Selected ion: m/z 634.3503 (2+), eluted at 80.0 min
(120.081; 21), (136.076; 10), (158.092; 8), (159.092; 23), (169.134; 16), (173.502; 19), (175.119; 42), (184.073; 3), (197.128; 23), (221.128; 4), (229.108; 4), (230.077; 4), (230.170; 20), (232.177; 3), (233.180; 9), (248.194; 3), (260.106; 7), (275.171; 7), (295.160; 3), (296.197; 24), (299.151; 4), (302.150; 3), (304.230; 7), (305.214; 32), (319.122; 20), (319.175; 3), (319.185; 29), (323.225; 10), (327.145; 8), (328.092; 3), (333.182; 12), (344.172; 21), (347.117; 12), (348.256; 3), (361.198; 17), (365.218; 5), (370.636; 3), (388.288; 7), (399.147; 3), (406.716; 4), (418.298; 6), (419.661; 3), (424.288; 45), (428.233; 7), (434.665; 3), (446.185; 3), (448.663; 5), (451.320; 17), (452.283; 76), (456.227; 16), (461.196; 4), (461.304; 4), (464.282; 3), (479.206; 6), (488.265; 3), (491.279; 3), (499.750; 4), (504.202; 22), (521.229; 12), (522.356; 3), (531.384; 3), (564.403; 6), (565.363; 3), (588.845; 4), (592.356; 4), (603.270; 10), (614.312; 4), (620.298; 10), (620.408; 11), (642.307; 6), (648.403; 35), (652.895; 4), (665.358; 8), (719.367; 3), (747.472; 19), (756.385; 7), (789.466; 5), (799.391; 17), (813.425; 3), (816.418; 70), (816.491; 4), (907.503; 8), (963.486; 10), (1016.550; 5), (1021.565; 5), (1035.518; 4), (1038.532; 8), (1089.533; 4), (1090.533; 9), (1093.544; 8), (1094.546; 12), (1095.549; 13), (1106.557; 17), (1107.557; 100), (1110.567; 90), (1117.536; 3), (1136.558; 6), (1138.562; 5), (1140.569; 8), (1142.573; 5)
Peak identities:
175.119 y1 +R
361.198 y2 +W
521.229 y3 +C[Carbamidomethyl]
620.298 y4 +V
719.367 y5 +V
816.418 y6 +P
452.283 b1 +[TMTpro]-F
648.403 b3 +PV
747.472 b4 +V
907.503 b5 +C[Carbamidomethyl]
158.092 y1-NH3
344.172 y2-NH3
504.202 y3-NH3
603.270 y4-NH3
799.391 y6-NH3
424.288 a1
620.408 a3
296.197 int(PVV)
446.185 int(VC[Carbamidomethyl]W)
456.227 int(PVVC[Carbamidomethyl])
642.307 int(PVVC[Carbamidomethyl]W)
120.081 imm. F
159.092 imm. W
305.214 cleaved tag
Sequences that fit: {"[TMTpro]-FPVVC[Carbamidomethyl]WR": "very high, 99%"}
Mods: a TMTpro tag on the N-terminus and carbamidomethylation on C5
Chemical formula: C54[13C]7H91N13[15N]2O12S
Observed mass: 1266.686 Da

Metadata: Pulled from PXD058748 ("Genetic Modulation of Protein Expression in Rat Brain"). Sample origin: Rattus norvegicus. Recorded for this sample: material: whole brain. Peptides were produced with trypsin as the protease. The measurements used Orbitrap Fusion as the mass spectrometer and HCD for fragmentation.